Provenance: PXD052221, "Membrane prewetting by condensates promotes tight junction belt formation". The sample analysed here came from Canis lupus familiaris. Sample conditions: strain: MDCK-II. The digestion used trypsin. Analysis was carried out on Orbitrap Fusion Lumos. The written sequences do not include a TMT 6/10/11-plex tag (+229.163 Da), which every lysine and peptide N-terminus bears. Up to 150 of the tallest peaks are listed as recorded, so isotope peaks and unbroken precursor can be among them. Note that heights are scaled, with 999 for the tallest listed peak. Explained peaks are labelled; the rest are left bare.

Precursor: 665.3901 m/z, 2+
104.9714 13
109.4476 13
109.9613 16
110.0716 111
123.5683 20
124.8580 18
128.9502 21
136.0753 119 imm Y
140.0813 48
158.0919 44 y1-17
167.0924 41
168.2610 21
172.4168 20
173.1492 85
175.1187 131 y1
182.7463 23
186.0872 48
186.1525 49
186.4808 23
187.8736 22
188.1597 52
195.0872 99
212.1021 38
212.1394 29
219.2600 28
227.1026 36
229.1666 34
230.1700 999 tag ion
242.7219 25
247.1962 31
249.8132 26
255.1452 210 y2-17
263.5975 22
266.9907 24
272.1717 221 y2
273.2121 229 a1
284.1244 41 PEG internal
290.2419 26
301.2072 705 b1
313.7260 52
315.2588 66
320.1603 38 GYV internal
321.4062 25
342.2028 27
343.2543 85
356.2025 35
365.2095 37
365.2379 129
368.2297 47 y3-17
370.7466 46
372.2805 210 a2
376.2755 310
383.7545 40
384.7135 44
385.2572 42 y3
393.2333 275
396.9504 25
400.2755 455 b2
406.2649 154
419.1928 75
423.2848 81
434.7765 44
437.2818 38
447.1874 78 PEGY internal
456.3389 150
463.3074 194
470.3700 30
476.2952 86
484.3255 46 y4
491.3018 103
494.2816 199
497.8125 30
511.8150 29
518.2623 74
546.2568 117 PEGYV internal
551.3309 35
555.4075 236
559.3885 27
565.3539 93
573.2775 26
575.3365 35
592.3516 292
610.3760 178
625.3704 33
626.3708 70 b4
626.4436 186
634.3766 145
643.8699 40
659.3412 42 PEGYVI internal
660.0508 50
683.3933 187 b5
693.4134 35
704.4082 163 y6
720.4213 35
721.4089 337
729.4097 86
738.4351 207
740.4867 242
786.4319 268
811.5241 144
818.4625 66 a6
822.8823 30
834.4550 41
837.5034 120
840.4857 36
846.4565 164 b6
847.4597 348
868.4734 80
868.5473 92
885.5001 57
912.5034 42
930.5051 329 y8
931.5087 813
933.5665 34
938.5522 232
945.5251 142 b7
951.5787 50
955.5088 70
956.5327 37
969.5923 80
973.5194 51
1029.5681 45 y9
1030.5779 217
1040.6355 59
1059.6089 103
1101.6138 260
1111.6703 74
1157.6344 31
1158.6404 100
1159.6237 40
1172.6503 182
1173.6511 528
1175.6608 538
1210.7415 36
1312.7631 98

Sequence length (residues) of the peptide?
It has 10 residues.

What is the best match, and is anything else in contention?
AVPEGYVIPR (high, 99%)